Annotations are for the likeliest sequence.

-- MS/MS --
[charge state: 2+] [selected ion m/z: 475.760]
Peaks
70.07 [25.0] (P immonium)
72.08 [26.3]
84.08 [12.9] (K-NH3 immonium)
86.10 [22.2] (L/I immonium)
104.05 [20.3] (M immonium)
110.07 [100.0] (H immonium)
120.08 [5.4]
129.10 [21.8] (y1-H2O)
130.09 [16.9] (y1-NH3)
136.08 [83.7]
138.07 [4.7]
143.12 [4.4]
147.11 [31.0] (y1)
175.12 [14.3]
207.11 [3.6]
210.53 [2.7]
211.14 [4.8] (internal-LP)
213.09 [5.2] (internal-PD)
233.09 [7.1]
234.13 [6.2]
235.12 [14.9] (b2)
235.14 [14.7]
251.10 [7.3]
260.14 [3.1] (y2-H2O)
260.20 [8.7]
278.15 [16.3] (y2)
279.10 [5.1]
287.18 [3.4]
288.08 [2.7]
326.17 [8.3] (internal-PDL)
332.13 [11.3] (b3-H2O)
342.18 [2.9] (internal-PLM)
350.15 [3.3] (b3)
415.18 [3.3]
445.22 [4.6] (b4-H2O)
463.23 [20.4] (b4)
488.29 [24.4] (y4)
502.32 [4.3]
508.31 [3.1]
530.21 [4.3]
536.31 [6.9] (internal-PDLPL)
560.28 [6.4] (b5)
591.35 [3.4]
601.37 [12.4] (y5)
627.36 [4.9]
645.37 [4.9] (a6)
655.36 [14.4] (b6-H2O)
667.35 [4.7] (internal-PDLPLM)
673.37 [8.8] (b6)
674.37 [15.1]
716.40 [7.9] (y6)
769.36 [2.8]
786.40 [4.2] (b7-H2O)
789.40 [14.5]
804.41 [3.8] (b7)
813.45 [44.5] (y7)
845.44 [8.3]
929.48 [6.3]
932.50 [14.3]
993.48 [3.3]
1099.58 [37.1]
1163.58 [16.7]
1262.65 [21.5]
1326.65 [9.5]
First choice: HPDLPLMK
Assignment confidence: 99%
Not ruled out: none
Modified residues: none | Theoretical neutral mass: 949.5055 Da | Backbone bonds with an ion: 7 of 7 | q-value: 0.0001 | Neutral mass: 949.505 Da | Order taken from the database: none

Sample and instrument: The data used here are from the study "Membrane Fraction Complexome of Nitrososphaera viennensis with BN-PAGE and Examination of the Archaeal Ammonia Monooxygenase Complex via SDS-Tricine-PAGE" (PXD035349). Taxon: Nitrososphaera viennensis EN76. Recorded for this sample: strain: EN76; material: membrane fraction; medium: freshwater medium with ammonium chloride and pyruvate; setting: continuous bioreactor culture; extract: n-dodecyl-beta-D-maltoside solubilised membrane proteins, gel bands. Protein digestion was performed with trypsin. Acquisition instrument: Q Exactive HF. Charge deconvolution was applied to those fragments whose charge was readable.